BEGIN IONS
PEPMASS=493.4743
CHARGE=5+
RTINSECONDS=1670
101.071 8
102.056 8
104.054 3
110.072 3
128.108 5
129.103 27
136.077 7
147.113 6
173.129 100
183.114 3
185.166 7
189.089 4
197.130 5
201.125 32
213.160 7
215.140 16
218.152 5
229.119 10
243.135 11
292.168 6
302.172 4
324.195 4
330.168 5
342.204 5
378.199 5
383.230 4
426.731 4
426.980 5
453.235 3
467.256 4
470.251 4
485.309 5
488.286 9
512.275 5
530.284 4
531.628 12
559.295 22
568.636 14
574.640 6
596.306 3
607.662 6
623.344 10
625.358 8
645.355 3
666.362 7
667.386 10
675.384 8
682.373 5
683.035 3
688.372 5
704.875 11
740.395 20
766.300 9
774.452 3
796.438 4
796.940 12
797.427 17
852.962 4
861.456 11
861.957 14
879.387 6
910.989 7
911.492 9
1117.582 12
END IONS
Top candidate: TVTVELVELAYKPSHEGAHLAAK
Confidence: 0.99
Elemental formula: C111H179N29O34 | Matched intensity: 78% | Cleavages seen: 16 of 22 | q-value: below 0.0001 | Source protein: Lipoprotein (C3Y92_17900, A0A4P6I4T0) | Location: 114-136 | Precursor neutral mass: 2462.335 Da | Stretches of unproven order: T1-V2, P13-S14, G17-A21
Identified fragments: 102.056: E immonium; 110.072: H immonium; 129.103: y1-H2O; 136.077: Y immonium; 147.113: y1; 173.129: a2; 183.114: b2-H2O; 185.166: int. LV-CO; 201.125: b2; 213.160: int. LV; 215.140: int. EL-CO; 218.152: y2; 229.119: int. VE; 243.135: int. EL; 292.168: int. YK; 302.172: b3; 324.195: int. VEL-H2O; 330.168: int. TVE; 342.204: int. VEL; 383.230: b4-H2O; 467.256: y9++; 470.251: y13+++; 512.275: b5-H2O; 530.284: b5; 531.628: y15+++; 559.295: y11++; 574.640: y16+++; 607.662: y17+++; 623.344: y12++; 625.358: b6-H2O; 645.355: y18+++; 667.386: y7; 688.372: y19+++; 704.875: y13++; 740.395: y14++; 796.438: y8; 796.940: y15++; 861.456: y16++; 861.957: y16++ iso1; 910.989: y17++; 911.492: y17++ iso1; 1117.582: y11

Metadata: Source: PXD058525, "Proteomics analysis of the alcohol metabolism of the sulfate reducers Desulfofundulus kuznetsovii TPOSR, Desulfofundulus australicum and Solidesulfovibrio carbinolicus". Recorded for this sample: material: cells; genotype: wild type; treatment: electron donor: methanol; dose: 20 mM; medium: sulfate basal medium with cobalt and vitamin B12; time: mid-exponential phase. Cleavage enzyme: trypsin. Fragment spectra were generated by HCD and measured on Orbitrap Exploris 480.